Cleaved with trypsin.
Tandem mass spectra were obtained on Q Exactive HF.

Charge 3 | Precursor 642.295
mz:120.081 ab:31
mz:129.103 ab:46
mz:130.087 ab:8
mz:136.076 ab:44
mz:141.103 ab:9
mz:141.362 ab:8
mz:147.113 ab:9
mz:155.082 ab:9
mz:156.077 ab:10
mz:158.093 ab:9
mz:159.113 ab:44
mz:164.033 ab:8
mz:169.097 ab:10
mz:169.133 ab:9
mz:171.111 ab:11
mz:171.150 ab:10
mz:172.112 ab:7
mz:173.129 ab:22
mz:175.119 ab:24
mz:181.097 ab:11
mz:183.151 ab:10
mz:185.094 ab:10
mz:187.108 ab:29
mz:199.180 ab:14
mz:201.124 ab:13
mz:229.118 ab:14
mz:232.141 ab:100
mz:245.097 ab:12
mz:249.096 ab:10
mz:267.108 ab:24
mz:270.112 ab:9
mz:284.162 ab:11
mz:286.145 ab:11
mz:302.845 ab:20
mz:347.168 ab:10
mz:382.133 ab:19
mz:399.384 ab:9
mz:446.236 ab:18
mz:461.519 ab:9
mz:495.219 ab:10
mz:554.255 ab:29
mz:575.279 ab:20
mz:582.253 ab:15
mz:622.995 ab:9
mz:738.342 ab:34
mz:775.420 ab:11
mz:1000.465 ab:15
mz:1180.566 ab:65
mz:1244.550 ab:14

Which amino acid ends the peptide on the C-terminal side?
R = arginine.

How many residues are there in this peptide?
Number of residues: 16.

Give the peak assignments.
136.076 imm Y, 158.093 y1-NH3+, 159.113 a2+, 169.097 b2-H2O+, 173.129 SI-CO internal, 175.119 y1+, 187.108 b2+, 201.124 SI internal, 229.118 ID internal, 232.141 y2+, 245.097 PM[Oxidation] internal, 267.108 EH internal, 347.168 y3+, 446.236 y4+, 495.219 IDEH internal, 575.279 y5+, 738.342 y6+, 1000.465 y8+, 1180.566 y10-CH4SO+, 1244.550 y10+

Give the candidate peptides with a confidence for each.
VSIDEHPM[Oxidation]YVYEVDGR - 0.99

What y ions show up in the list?
y1, y2, y3, y4, y5, y6, y8 and y10.

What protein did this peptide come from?
Laccase abr2 (abr2, E9RBR0, Aspergillus fumigatus), residues 296 to 311 (shared; other genes: 6).

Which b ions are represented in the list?
b2.